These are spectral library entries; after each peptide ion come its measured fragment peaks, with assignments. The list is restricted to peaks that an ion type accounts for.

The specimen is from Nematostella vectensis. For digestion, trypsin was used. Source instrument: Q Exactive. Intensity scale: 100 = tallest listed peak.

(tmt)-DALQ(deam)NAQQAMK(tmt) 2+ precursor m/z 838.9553
101.071	8	immonium Q
230.169	100	intact tag
345.195	42	b1
376.274	55	y1
388.238	17	a2
416.233	31	b2
501.321	7	a3
507.313	24	y2
529.316	28	b3
578.350	23	y3
630.362	7	a4
658.358	29	b4
706.408	19	y4
772.400	25	b5
817.442	7	y5-NH3
829.947	10	precursor-H2O++
834.467	10	y5
843.437	19	b6
905.504	12	y6
971.496	18	b7
1019.545	18	y7
1099.555	16	b8
1148.588	13	y8
1170.590	13	b9
1261.672	7	y9
1301.632	8	b10
1332.706	12	y10
Probability: 0.99

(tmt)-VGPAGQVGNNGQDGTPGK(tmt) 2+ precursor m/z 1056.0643
230.169	100	intact tag
301.242	26	a1
329.237	29	b1
376.274	17	y1
386.259	15	b2
433.296	9	y2
530.349	97	y3
554.347	12	b4
611.369	9	b5
688.417	42	y5
739.427	27	b6
810.499	7	a7
838.497	16	b7
988.526	7	y8
1273.627	11	y11
1423.705	10	b13
Probability: 0.99